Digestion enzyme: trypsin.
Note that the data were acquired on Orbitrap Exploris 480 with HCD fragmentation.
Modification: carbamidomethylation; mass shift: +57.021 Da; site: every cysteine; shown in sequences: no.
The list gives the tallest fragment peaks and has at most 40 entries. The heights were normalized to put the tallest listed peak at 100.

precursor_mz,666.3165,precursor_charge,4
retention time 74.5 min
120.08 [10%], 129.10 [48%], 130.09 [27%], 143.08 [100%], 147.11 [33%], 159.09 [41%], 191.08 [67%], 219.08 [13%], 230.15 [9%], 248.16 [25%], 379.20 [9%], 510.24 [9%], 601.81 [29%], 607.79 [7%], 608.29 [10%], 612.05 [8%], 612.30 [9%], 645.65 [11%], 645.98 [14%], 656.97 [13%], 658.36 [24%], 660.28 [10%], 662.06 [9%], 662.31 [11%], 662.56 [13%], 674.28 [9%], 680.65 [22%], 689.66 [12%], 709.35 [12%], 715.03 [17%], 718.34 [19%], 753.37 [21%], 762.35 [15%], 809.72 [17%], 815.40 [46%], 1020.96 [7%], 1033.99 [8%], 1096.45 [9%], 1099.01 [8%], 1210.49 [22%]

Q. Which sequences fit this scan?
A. SMWDGRSFENHLSGRAHAIMMTK
Estimated probability: 99%

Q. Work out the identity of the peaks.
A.
| m/z | ion |
|---|---|
| 120.08 | Imm-F |
| 129.10 | y1-H2O |
| 130.09 | y1-NH3 |
| 147.11 | y1 |
| 159.09 | Imm-W |
| 191.08 | a2 |
| 219.08 | b2 |
| 230.15 | y2-H2O |
| 248.16 | y2 |
| 379.20 | y3 |
| 510.24 | y4 |
| 601.81 | y11++ |
| 656.97 | b17+++ |
| 658.36 | y12++ |
| 662.06 | precursor-NH3++++ |
| 662.31 | precursor-NH3++++ 13C |
| 662.56 | precursor-NH3++++ 13C2 |
| 674.28 | b11++ |
| 680.65 | b18+++ |
| 715.03 | y19+++ |
| 718.34 | b19+++ |
| 753.37 | y20+++ |
| 815.40 | y21+++ |
| 1096.45 | b9 |
| 1210.49 | b10 |

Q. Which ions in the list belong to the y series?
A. y1, y2, y3, y4, y11, y12, y19, y20 and y21.

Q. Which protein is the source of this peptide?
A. Zinc finger protein on ecdysone puffs isoform X1 (LOC113494806, A0A7E5VLA1), residues 203 to 225.

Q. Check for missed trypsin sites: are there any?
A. Count: 2. Location: after R6 and R15.

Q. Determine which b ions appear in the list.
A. b2, b9, b10, b11, b17, b18 and b19.